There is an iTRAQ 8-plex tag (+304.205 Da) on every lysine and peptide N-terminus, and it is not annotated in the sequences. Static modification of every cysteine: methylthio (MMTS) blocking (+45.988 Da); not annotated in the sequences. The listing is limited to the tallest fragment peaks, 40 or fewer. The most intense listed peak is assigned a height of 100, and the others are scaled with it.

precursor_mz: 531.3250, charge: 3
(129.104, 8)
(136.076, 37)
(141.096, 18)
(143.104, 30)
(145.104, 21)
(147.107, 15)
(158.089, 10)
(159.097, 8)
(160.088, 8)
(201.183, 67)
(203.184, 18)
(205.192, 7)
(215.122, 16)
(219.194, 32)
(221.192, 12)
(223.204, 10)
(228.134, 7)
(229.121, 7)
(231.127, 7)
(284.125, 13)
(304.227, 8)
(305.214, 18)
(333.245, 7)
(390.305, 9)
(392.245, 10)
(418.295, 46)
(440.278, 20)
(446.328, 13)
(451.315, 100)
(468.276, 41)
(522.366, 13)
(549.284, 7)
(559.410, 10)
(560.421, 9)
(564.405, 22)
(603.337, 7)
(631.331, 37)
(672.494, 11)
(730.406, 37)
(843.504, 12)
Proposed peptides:
* YYVLNALK (secure)
Modifications: only the fixed ones; Precursor mass error: -4.0 ppm; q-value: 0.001
Fragment matches: immonium Y (136.08), cleaved tag (305.21), a1 (440.28), y1 (451.32), b1 (468.28), y2 (564.41), a2 (603.34), b2 (631.33), b3 (730.41), b4 (843.50)

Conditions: The sample originates from Homo sapiens. Cell lysate proteins digested and fractionated (apparently cation exchange, CEX fractions); 85 min LC gradient on a TripleTOF 5600. The sample: strain: Calu-3; material: cells. Peptides were generated by digestion with trypsin. Mass spectrometer used: TripleTOF 5600.